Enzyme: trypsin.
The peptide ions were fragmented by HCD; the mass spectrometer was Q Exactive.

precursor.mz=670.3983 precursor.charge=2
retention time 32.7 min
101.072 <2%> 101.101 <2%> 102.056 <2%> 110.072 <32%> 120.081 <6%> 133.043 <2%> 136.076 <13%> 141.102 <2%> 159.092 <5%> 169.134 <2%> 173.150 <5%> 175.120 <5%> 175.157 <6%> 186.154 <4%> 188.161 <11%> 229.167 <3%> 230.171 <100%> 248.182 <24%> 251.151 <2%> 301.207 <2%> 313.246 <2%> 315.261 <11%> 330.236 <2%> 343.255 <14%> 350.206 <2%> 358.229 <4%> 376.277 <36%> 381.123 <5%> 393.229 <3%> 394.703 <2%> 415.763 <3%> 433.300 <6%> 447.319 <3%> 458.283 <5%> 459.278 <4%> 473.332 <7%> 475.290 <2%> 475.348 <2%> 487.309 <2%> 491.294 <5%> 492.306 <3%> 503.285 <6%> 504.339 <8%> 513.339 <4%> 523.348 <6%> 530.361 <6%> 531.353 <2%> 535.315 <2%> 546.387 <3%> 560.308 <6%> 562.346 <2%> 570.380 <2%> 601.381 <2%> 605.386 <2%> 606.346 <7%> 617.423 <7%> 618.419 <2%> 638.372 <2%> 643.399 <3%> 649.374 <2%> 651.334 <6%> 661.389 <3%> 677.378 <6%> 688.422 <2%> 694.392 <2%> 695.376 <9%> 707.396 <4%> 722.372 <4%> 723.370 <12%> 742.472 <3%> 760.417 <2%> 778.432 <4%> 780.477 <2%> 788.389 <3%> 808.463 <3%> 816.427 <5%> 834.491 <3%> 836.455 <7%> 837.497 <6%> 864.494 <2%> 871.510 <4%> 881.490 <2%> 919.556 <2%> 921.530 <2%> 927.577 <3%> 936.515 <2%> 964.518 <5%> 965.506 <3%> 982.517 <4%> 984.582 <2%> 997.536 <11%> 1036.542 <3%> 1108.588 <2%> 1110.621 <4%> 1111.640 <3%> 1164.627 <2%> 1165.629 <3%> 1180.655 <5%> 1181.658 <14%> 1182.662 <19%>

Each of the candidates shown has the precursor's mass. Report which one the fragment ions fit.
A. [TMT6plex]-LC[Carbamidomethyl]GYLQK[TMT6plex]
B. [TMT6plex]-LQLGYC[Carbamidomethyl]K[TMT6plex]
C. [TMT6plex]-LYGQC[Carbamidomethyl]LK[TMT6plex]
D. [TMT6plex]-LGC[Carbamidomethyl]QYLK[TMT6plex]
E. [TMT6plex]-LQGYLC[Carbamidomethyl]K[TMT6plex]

[TMT6plex]-LC[Carbamidomethyl]GYLQK[TMT6plex], listed as A. b and y ions matched: 12 for A, 4 for B, 4 for C, 6 for D and 4 for E.

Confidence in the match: 0.99
Labelled peaks: Q immonium at 101.072, C(cam) immonium at 133.043, Y immonium at 136.076, tag ion at 230.171, a(1) at 315.261, b(1) at 343.255, y(1) at 376.277, internal C[Carbamidomethyl]GY at 381.123, a(2) at 475.290, y(2)-NH3 at 487.309, b(2) at 503.285, y(2) at 504.339, b(3) at 560.308, y(3) at 617.423, precursor-H2O^2 at 661.389, a(4) at 695.376, b(4) at 723.370, y(4) at 780.477, a(5) at 808.463, b(5) at 836.455, y(5) at 837.497, a(6) at 936.515, b(6) at 964.518, y(6) at 997.536